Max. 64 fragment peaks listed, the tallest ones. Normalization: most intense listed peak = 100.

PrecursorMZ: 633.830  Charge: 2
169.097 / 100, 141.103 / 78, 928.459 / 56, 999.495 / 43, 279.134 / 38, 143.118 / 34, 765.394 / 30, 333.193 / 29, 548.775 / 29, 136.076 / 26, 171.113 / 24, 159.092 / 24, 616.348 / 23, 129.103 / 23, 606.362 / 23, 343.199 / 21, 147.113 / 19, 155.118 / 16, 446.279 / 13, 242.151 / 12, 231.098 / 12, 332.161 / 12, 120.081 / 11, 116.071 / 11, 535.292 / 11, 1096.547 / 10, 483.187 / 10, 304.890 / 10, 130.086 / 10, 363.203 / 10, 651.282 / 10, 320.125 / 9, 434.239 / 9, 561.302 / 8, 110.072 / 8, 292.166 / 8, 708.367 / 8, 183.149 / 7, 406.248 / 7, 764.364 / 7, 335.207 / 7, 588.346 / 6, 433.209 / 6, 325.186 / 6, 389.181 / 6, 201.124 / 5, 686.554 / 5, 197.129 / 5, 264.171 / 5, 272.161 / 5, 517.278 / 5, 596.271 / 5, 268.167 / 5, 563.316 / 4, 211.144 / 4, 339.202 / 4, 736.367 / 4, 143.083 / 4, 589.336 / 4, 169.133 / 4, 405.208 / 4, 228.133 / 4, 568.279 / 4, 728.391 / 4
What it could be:
* VAPAYGFDLWK [99%]
Chemical formula: C63H87N13O15
Intensity explained: 48%
Backbone bonds with an ion: 9 of 10
Source protein: Uncharacterized protein (HERILL_LOCUS4050, A0A7R8UHV2)
Protein positions: 63-73
Organism: Hermetia illucens
Observed mass: 1265.645 Da
Labelled peaks:
| m/z | ion |
|---|---|
| 147.113 | y1 |
| 333.193 | y2 |
| 446.279 | y3 |
| 561.302 | y4 |
| 708.367 | y5 |
| 765.394 | y6 |
| 928.459 | y7 |
| 999.495 | y8 |
| 1096.547 | y9 |
| 548.775 | y9 2+ |
| 171.113 | b2 |
| 268.167 | b3 |
| 339.202 | b4 |
| 129.103 | y1-H2O |
| 130.086 | y1-NH3 |
| 143.118 | a2 |
| 320.125 | internal GFD |
| 332.161 | internal PAY |
| 389.181 | internal PAYG |
| 433.209 | internal GFDL |
| 483.187 | internal YGFD |
| 651.282 | internal PAYGFD |
| 120.081 | imm. F |
| 136.076 | imm. Y |
| 159.092 | imm. W |

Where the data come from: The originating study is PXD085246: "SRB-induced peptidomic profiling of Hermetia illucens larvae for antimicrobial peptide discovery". Source organism: Hermetia illucens. Recorded for this sample: material: whole larvae; time: fifth-instar larvae, 24 h after challenge; treatment: untreated control; extract: 8 M urea lysate, ultrafiltration filtrate (peptides). The peptides were analyzed without enzymatic digestion. Fragmentation by HCD; spectra measured on Q Exactive HF-X.